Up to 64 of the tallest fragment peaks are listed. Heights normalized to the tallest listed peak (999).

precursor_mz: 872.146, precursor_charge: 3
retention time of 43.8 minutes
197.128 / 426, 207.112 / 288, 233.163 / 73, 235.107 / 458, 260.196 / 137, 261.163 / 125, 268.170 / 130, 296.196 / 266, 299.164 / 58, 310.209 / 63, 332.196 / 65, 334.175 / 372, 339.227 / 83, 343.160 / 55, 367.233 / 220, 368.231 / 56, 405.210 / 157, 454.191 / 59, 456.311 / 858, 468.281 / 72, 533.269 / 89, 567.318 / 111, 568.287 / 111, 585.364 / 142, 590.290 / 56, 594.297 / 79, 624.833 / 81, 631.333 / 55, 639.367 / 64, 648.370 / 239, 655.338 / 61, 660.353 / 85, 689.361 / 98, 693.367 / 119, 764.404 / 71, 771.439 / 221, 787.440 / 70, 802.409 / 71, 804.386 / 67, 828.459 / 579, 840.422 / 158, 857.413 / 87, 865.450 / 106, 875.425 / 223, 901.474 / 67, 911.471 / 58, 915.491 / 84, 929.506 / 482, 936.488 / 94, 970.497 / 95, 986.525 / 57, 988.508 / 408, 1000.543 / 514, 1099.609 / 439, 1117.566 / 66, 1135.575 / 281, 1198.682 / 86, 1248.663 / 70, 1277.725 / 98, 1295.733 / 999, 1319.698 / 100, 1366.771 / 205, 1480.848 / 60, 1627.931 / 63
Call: SFVAQGVDAIFIAPVVATGWEPVLK [99%]
Calculated mass: 2613.4207 Da | Backbone bonds with an ion: 20 of 24 | Source protein: Galactofuranose-binding protein YtfQ (ytfQ, P39325) | Organism: Escherichia coli
Fragment matches: 1295.733 is y12; 828.459 is y7; 1000.543 is y9; 929.506 is y8; 235.107 is b2; 1099.609 is y10; 197.128 is internal-PV; 988.508 is b10; 334.175 is b3; 207.112 is a2; 1135.575 is b11; 296.196 is internal-PVV; 648.370 is y12(2+); 875.425 is b9; 771.439 is y6; 367.233 is internal-APVV; 1366.771 is y13; 405.210 is b4; 585.364 is y5; 260.196 is y2; 1319.698 is b13; 689.361 is b7; 1277.725 is y12-H2O; 970.497 is b10-H2O; 533.269 is b5; 857.413 is b9-H2O; 1198.682 is y11; 468.281 is internal-PVVAT; 1248.663 is b12; 804.386 is b8; 1117.566 is b11-H2O; 332.196 is internal-AIF; 639.367 is y12-H2O(2+); 310.209 is internal-PVL; 590.290 is b6; 343.160 is internal-GVDA

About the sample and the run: This sample is of Escherichia coli origin. Sample details: material: cells; extract: insoluble protein aggregates (detergent-washed pellet). Digested with trypsin. The instrument was Q Exactive HF.